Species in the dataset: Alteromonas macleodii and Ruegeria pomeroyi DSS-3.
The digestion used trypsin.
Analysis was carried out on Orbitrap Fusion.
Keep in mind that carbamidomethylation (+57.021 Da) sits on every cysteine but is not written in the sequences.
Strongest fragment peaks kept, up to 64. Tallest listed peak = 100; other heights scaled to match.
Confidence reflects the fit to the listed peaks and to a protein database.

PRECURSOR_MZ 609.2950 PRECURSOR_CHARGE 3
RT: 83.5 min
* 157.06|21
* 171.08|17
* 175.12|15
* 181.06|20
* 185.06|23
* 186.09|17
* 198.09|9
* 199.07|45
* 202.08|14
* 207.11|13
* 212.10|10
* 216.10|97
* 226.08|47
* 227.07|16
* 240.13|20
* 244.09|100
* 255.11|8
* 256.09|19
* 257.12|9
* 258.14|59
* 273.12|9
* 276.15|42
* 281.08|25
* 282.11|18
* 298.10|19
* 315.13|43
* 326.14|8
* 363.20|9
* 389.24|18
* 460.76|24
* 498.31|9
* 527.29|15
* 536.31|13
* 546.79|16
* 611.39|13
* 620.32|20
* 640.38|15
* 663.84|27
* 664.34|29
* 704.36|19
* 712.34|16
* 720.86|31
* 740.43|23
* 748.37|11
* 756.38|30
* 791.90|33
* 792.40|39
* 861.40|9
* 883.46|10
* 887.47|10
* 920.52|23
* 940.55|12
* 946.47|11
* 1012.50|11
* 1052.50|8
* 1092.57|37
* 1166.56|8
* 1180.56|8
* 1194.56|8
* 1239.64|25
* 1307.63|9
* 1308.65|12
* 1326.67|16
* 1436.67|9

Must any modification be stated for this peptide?
No.

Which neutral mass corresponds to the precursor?
The calculation (m/z − 1.00728) × 3 returns 1824.863 Da.

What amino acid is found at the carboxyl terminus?
K = lysine.

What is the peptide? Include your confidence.
NEAANSFGDDRIFIEK
Conf.: firm

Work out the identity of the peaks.
| m/z | ion |
|---|---|
| 186.09 | internal AN |
| 202.08 | internal NS |
| 216.10 | a2 |
| 226.08 | b2-H2O |
| 227.07 | b2-NH3 |
| 244.09 | b2 |
| 255.11 | internal ANS-H2O |
| 257.12 | internal AAN |
| 258.14 | y2-H2O |
| 273.12 | internal ANS |
| 276.15 | y2 |
| 298.10 | b3-NH3 |
| 315.13 | b3 |
| 389.24 | y3 |
| 460.76 | y7^2 |
| 536.31 | y4 |
| 546.79 | y9^2 |
| 620.32 | y10^2 |
| 663.84 | y11^2 |
| 664.34 | y11^2+i |
| 712.34 | y12-NH3^2 |
| 720.86 | y12^2 |
| 756.38 | y13^2 |
| 791.90 | y14^2 |
| 792.40 | y14^2+i |
| 920.52 | y7 |
| 1092.57 | y9 |
| 1239.64 | y10 |
| 1308.65 | y11-H2O |
| 1326.67 | y11 |